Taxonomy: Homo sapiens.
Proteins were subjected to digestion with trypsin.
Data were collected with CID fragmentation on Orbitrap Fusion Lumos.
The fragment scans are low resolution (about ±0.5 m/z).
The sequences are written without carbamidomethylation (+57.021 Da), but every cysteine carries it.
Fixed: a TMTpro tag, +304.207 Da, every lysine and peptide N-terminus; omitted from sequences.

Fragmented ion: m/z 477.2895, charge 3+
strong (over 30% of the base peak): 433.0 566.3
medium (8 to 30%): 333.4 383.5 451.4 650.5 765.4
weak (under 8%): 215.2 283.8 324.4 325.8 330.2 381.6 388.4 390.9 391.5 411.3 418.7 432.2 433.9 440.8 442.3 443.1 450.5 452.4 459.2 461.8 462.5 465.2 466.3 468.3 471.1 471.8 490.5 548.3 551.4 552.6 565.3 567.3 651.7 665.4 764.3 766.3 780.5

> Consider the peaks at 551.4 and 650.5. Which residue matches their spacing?
The spacing of 99.1 matches valine (V), whose residue mass is 99.1.

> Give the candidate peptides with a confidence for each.
FVVDVDK
ID confidence: firm, 99%

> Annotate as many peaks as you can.
y3++	333.4
b4++	383.5
y4++	390.9
b5++	433.0
y1+	451.4
y1+ M+1	452.4
y2-H2O+	548.3
b2+	551.4
y2+	566.3
y2+ M+1	567.3
b3+	650.5
b4+	765.4
b4+ M+1	766.3
y4+	780.5